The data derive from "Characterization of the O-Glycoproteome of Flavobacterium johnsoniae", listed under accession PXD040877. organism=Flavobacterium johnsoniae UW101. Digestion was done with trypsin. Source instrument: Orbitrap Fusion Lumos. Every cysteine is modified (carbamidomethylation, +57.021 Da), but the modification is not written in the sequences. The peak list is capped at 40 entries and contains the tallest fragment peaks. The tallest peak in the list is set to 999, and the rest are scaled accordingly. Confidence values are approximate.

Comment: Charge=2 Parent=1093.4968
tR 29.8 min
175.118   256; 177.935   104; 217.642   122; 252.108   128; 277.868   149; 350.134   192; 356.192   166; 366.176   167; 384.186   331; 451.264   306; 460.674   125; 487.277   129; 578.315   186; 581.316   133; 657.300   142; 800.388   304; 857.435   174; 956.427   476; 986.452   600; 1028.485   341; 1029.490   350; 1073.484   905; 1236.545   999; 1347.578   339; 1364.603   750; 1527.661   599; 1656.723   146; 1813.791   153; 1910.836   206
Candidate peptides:
* FKPGTQYQYSGEGYEYLR (confidence 90%)
Mods: none
Elemental formula: C101H140N24O31
Monoisotopic mass: 2185.0116 Da
Precursor mass error: -14.9 ppm
Share of listed intensity explained: 68%
Cleavages seen: 10 of 17
Taxon: Flavobacterium johnsoniae
Order not fixed by the main ion series: F1-K2, G4-Q6, G11-E12, G13-E15, Y16-L17
Fragment ions:
175.118	y1 +R
451.264	y3 +YL
800.388	y6 +GYE
986.452	y8 +GE
1073.484	y9 +S
1236.545	y10 +Y
1364.603	y11 +Q
1527.661	y12 +Y
1813.791	y15 +GTQ
1910.836	y16 +P
1347.578	y11-NH3
356.192	b3-NH3
350.134	int(EGY)
384.186	int(PGTQ)